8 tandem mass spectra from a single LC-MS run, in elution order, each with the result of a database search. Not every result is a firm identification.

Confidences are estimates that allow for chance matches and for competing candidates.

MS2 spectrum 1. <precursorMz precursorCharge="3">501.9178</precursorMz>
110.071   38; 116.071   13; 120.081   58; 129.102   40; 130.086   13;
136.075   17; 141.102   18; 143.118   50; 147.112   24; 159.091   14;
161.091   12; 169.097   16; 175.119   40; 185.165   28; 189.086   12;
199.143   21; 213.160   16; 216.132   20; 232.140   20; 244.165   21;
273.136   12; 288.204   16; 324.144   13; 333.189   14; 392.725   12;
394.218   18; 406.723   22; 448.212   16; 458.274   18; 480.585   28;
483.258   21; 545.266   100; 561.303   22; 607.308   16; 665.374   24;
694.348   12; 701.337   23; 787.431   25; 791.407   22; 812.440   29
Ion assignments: 175.119 is y1 +R; 232.140 is y2 +G; 448.212 is y4 +SE; 545.266 is y5 +P; 273.136 is y5++; 665.374 is b6; 333.189 is b6++; 812.440 is b7 +F; 406.723 is b7++; 199.143 is a2; 480.585 is p-CH4SO+++; 120.081 is immonium F
Match: (+26)-LSNRPAFM(ox)PSEGR 0.85
Modified residues: an acetaldehyde adduct on the N-terminus and oxidation on M8

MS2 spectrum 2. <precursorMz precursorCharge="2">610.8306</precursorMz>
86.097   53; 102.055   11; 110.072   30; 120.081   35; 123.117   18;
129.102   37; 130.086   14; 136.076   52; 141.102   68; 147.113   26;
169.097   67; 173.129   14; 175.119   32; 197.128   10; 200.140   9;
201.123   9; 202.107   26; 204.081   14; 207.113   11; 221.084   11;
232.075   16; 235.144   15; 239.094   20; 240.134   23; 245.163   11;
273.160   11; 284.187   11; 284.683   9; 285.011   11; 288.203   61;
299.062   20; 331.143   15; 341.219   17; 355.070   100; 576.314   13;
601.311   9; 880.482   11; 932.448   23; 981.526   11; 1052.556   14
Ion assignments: 147.113 is y1 +K; 880.482 is y7; 981.526 is y8 +T; 1052.556 is y9 +A; 169.097 is b2 +(+26)-AA; 240.134 is b3 +A; 129.102 is y1-H2O; 130.086 is y1-NH3; 141.102 is a2; 86.097 is immonium L/I; 102.055 is immonium E; 136.076 is immonium Y
Match: (+26)-AAATTVQEYLK 0.35

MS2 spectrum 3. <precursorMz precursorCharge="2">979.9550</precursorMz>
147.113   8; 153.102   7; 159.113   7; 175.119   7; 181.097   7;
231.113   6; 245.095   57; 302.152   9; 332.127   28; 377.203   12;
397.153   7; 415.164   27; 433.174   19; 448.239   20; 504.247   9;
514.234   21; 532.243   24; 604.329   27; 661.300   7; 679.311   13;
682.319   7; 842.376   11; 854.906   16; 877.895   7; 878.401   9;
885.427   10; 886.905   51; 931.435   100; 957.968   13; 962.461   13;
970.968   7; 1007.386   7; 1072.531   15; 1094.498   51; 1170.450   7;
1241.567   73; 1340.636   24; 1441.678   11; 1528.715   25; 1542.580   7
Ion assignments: 147.113 is y1 +K; 377.203 is y3 +TE; 448.239 is y4 +A; 604.329 is y6 +GV; 931.435 is y9 +PS(fo)D; 1094.498 is y10 +Y; 1241.567 is y11 +F; 1340.636 is y12 +V; 1441.678 is y13 +T; 1528.715 is y14 +S; 886.905 is y16++ +PM(ox); 854.906 is y16-CH4SO++; 877.895 is y16-H2O++; 159.113 is a2; 245.095 is internal PM(ox); 332.127 is internal PM(ox)S; 433.174 is internal PM(ox)ST; 532.243 is internal PM(ox)STV; 679.311 is internal PM(ox)STVF; 878.401 is y16-H2O++ M+1
Match: SVPM(ox)STVFYPS(fo)DGVATEK 0.80

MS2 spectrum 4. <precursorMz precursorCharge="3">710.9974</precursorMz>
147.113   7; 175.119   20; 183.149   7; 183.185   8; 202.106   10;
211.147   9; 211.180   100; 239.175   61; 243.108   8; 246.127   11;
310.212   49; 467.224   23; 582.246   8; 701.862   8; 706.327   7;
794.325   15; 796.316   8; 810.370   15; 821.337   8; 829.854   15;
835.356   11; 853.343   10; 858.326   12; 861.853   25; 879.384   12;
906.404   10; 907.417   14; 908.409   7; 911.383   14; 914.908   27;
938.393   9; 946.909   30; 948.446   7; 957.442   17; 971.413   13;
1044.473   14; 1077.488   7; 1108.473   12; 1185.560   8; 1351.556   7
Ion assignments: 175.119 is y1 +R; 467.224 is y3 +YE; 582.246 is y4 +D; 858.326 is y6 +M(ox)E; 971.413 is y7 +L; 1108.473 is y8 +H; 1351.556 is y10 +NE; 861.853 is y13++ +NQE; 911.383 is y14++ +V; 946.909 is y15++ +A; 239.175 is b2 +(+26)-VL; 310.212 is b3 +A; 907.417 is y7-CH4SO; 1044.473 is y8-CH4SO; 796.316 is y12-NH3++; 829.854 is y13-CH4SO++; 853.343 is y13-NH3++; 879.384 is y14-CH4SO++; 914.908 is y15-CH4SO++; 938.393 is y15-NH3++; 211.180 is a2; 243.108 is internal NQ
Match: (+26)-VLAVNQENEHLM(ox)EDYER 0.85
Modified residues: an acetaldehyde adduct on the N-terminus and oxidation on M12

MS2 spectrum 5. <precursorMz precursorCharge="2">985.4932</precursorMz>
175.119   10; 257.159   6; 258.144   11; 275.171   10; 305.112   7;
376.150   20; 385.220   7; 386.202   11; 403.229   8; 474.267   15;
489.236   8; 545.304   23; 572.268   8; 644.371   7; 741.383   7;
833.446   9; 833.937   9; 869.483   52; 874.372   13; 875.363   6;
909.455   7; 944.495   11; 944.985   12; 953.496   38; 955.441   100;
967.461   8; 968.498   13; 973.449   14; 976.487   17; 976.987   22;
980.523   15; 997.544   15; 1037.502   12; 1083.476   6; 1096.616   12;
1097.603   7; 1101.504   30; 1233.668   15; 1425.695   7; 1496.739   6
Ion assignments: 275.171 is y2 +QK; 403.229 is y3 +Q; 474.267 is y4 +A; 545.304 is y5 +A; 644.371 is y6 +V; 869.483 is y8 +PQ; 997.544 is y9 +Q; 1096.616 is y10 +V; 1233.668 is y11 +H; 741.383 is y13++ +TM(ox); 833.446 is y15++ +AL; 305.112 is b2 +(ac)-FD; 376.150 is b3 +A; 489.236 is b4 +L; 874.372 is b7 +TM(ox)H; 973.449 is b8 +V; 1101.504 is b9 +Q; 1425.695 is b12 +PQV; 1496.739 is b13 +A; 257.159 is y2-H2O; 258.144 is y2-NH3; 385.220 is y3-H2O; 386.202 is y3-NH3; 980.523 is y9-NH3; 572.268 is b5-H2O; 955.441 is b8-H2O; 1037.502 is b9-CH4SO; 1083.476 is b9-H2O; 953.496 is p-CH4SO++; 976.487 is p-H2O++; 976.987 is p-NH3++
Match: (ac)-FDALTM(ox)HVQPQVAAQQK 0.85
Modified residues: acetylation on the N-terminus and oxidation on M6

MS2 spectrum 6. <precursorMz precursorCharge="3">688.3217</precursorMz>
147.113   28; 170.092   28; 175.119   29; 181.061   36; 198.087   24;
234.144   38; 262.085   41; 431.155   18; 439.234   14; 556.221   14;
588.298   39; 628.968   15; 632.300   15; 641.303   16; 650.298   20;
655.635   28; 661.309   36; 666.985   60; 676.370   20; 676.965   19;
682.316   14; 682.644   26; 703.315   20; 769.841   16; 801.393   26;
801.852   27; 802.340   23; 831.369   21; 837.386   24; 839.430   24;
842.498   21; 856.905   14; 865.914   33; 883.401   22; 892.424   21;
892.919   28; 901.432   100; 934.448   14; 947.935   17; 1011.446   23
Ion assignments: 147.113 is y1 +K; 234.144 is y2 +S; 676.370 is y6; 839.430 is y7 +Y; 801.393 is y13++; 865.914 is y14++ +E; 901.432 is y15++ +A; 262.085 is b2 +NM(ox); 703.315 is b6; 856.905 is y14-H2O++; 892.424 is y15-H2O++; 892.919 is y15-NH3++; 198.087 is b2-CH4SO; 666.985 is p-CH4SO+++; 682.316 is p-H2O+++; 682.644 is p-NH3+++
Match: NM(ox)AEQIIQEIYSQVQSK with a potassium ion in place of a proton (+37.956 Da) (unlocalised) 0.90

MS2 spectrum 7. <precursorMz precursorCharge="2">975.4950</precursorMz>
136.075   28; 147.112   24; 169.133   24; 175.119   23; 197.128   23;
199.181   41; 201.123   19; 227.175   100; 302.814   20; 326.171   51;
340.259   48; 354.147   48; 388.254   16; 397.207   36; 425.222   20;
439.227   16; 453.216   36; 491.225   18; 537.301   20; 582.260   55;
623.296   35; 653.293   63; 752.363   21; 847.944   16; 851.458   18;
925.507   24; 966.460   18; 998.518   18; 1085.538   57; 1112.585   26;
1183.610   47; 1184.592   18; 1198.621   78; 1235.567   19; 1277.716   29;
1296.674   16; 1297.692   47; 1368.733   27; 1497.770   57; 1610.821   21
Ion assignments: 147.112 is y1 +K; 388.254 is y3 +LQ; 925.507 is y8; 1085.538 is y9 +C(cam); 1198.621 is y10 +L; 1297.692 is y11 +V; 1368.733 is y12 +A; 1497.770 is y13 +E; 354.147 is b3 +C(pyrocam)LP; 453.216 is b4 +V; 582.260 is b5 +E; 653.293 is b6 +A; 752.363 is b7 +V; 425.222 is a4; 169.133 is internal PV-CO; 197.128 is internal PV; 326.171 is internal PVE; 397.207 is internal PVEA
Match: C(pyrocam)LPVEAVLC(cam)SEHLALQK 0.70

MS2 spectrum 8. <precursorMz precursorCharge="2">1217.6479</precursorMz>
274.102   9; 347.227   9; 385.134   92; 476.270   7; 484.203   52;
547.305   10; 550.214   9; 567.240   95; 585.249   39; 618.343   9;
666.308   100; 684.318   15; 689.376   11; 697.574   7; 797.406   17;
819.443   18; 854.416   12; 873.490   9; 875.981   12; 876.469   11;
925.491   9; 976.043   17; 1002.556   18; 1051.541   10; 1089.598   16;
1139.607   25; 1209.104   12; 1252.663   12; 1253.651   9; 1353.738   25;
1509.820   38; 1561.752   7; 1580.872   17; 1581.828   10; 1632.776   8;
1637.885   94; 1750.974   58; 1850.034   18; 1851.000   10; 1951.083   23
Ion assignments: 347.227 is y3 +SLK; 476.270 is y4 +E; 547.305 is y5 +A; 618.343 is y6 +A; 689.376 is y7 +A; 873.490 is y9 +AL; 1002.556 is y10 +E; 1139.607 is y11 +H; 1353.738 is y13 +TL; 1509.820 is y15 +GV; 1580.872 is y16 +A; 1637.885 is y17 +G; 819.443 is y17++; 1750.974 is y18 +I; 875.981 is y18++; 1850.034 is y19 +V; 1951.083 is y20 +T; 976.043 is y20++; 1089.598 is y22++ +QV; 385.134 is b3 +(+26)-DDQ; 484.203 is b4 +V; 585.249 is b5 +T; 684.318 is b6 +V; 797.406 is b7 +I; 854.416 is b8 +G; 567.240 is b5-H2O; 666.308 is b6-H2O
Match: (+26)-DDQVTVIGAGVTLHEALAAAESLK 0.90
Modified residues: an acetaldehyde adduct on the N-terminus

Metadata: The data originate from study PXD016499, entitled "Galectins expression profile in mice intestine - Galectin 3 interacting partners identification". Biological source: Mus musculus. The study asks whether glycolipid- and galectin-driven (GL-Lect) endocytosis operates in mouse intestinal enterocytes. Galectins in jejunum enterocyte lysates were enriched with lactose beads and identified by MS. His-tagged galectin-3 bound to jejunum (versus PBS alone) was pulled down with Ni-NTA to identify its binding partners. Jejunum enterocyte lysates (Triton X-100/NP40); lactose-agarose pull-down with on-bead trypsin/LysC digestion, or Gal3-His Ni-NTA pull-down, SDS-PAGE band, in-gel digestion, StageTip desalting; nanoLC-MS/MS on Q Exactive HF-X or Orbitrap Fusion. Recorded for this sample: strain: C57BL/6; material: jejunum enterocytes. The peptides come from proteins digested with trypsin. Ion dissociation was performed by HCD.